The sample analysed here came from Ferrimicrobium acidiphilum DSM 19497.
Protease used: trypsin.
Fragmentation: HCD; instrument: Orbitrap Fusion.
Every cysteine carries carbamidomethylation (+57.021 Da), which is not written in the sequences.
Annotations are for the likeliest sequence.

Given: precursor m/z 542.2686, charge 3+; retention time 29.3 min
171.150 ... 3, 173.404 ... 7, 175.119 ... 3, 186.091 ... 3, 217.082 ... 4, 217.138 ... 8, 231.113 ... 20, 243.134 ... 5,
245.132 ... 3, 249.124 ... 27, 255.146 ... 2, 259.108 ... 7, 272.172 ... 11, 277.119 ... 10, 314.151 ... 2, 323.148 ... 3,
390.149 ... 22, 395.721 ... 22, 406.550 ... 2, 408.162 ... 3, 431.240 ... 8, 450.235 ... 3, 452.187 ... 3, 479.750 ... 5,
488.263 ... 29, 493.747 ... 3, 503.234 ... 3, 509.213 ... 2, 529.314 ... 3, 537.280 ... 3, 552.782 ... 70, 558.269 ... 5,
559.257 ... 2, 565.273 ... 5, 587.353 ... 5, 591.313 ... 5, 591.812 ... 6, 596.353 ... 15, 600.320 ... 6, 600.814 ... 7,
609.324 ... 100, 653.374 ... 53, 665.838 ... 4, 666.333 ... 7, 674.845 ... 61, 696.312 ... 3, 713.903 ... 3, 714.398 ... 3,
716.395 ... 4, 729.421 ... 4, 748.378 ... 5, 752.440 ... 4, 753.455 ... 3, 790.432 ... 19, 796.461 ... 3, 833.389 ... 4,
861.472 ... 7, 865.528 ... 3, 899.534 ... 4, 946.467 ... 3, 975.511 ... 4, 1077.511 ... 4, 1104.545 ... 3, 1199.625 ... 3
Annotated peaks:
- 175.119: y1+
- 272.172: y2+
- 596.353: y5+
- 653.374: y6+
- 790.432: y7+
- 395.721: y7++
- 861.472: y8+
- 431.240: y8++
- 975.511: y9+
- 488.263: y9++
- 552.782: y10++
- 609.324: y11++
- 406.550: y11+++
- 674.845: y12++
- 450.235: y12+++
- 748.378: y13++
- 277.119: b2+
- 408.162: b3+
- 255.146: y2-NH3+
- 479.750: y9-NH3++
- 1199.625: y11-H2O+
- 600.320: y11-H2O++
- 600.814: y11-NH3++
- 665.838: y12-H2O++
- 666.333: y12-NH3++
- 259.108: b2-H2O+
- 390.149: b3-H2O+
- 503.234: b4-H2O+
- 249.124: a2+
- 217.138: internal-ML-CO
- 243.134: internal-LE
- 245.132: internal-ML
- 323.148: internal-NAH
- 452.187: internal-ENAH
Candidate sequences:
#1 EFMLENAHGPNIPR [99%]
PTMs: none; Formula: C71H109N21O21S; Explained intensity: 81%; Cleavages seen: 11 of 13; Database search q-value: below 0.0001; Neutral mass: 1623.784 Da